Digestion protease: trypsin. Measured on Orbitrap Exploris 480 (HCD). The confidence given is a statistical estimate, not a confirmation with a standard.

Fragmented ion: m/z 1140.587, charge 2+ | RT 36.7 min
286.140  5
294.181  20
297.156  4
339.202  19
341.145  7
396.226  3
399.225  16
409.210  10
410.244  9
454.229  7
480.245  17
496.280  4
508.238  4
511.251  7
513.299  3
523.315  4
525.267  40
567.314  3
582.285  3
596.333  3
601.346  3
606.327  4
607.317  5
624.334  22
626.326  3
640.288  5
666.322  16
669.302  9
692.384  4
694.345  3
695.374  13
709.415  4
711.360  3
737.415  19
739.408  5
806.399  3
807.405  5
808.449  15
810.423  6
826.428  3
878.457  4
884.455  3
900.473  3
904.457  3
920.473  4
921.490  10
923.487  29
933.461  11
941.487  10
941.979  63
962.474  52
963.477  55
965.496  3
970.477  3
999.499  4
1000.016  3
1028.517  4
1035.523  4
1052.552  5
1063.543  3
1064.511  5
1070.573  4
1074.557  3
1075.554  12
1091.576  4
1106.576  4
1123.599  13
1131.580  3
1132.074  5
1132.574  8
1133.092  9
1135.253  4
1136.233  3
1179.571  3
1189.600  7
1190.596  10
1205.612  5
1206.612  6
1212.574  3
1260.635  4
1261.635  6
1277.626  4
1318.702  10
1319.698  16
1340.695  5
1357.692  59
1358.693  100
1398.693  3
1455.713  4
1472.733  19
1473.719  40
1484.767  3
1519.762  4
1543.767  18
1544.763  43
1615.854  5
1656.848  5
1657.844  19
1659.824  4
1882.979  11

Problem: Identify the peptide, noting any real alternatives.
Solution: LGIDPQLADPANLPQAWADFK
Match confidence: confident, 99%

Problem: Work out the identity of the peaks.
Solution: 286.14 GID internal; 294.18 y2; 297.16 PQA internal; 339.20 PQL internal; 341.15 DPQ internal; 396.23 PANL internal; 399.23 b4; 409.21 y3; 410.24 PQLA internal; 454.23 IDPQ internal; 480.25 y4; 496.28 b5; 525.27 PQLAD internal; 606.33 b6-H2O; 607.32 b6-NH3; 624.33 b6; 666.32 y5; 669.30 PQAWAD internal; 737.42 b7; 808.45 b8; 884.46 y16-NH3++; 923.49 b9; 941.49 y17++; 962.47 y8; 963.48 y8 isotope; 1074.56 b11-NH3; 1075.55 y9; 1091.58 b11; 1131.58 precursor-H2O++; 1132.07 precursor-NH3++; 1132.57 precursor-NH3++ isotope; 1189.60 y10; 1205.61 b12; 1206.61 b12 isotope; 1260.64 y11; 1318.70 b13; 1319.70 b13 isotope; 1357.69 y12; 1455.71 y13-NH3; 1472.73 y13; 1543.77 y14; 1656.85 y15

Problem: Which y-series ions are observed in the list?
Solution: y2, y3, y4, y5, y8, y9, y10, y11, y12, y13, y14, y15 and y17.